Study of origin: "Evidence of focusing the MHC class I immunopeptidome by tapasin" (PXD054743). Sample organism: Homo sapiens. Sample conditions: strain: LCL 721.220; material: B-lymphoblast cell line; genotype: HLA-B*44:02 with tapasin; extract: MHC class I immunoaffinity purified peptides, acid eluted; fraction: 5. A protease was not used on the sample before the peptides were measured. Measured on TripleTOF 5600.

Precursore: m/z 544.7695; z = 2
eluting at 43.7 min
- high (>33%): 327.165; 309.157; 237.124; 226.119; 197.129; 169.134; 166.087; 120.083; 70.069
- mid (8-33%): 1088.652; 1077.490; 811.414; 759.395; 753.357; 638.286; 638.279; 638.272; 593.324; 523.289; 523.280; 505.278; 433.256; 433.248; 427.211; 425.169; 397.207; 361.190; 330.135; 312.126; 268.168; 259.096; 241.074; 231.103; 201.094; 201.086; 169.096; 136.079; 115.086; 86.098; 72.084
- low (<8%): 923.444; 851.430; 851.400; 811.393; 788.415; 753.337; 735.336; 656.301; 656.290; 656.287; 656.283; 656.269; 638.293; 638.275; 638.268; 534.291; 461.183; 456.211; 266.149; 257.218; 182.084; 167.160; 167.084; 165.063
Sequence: EEAPQTPVAF
Est. probability: 99%
Mass error: +5.4 ppm
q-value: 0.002
Organism: Homo sapiens
Neutral mass: 1087.524 Da
Order not fixed by the main ion series: P4-Q5
Peak labels: F immonium at 120.083; y1 at 166.087; y2 at 237.124; b2 at 259.096; int PVA at 268.168; int PQT-H2O at 309.157; int PQT at 327.165; b3 at 330.135; y4 at 433.248; int PQTPV at 523.289; y5 at 534.291; b6-H2O at 638.279; b6 at 656.290; b7-H2O at 735.336; b7 at 753.337; y7 at 759.395; b9 at 923.444